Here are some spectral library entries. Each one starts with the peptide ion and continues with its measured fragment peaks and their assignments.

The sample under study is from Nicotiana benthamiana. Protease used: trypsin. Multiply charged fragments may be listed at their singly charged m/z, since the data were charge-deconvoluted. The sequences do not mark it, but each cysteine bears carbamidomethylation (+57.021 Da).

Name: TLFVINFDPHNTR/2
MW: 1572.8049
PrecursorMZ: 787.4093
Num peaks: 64
101.071 4
110.071 4 Imm-H
120.081 16 Imm-F
129.102 6
130.086 3
136.076 9
143.118 3
147.113 7
159.091 5
173.128 2
175.119 5 y(1)
185.164 4
187.108 3
187.144 15 a(2)
197.128 3 b(2)-H2O
199.180 4
215.139 27 b(2)
219.149 7 int. FV-CO
227.176 4
228.134 3 int. IN
247.144 6 int. FV
249.160 4
254.150 11
262.119 3 int. NF
272.160 3
303.177 3
310.173 4
327.201 2 int. VIN
346.207 2
362.207 28 b(3)
372.224 3
390.208 3 y(3)
407.230 2
433.282 4 a(4)
461.275 12 b(4)
496.240 2
606.809 3 y(10)++
611.266 2
624.320 54 y(5)
680.342 3 y(11)++
739.347 6 y(6)
740.312 4
755.949 3
769.416 6
853.390 6
866.359 3
869.480 3
886.414 10 y(7)
924.429 9
977.494 4
1000.457 30 y(8)
1025.478 20
1113.543 38 y(9)
1124.512 2
1138.564 11
1163.533 5
1212.611 12 y(10)
1301.627 5
1359.679 8 y(11)
1457.739 2
1538.796 3
1555.786 2
1573.855 100
1983.988 7
Probability correct: 99%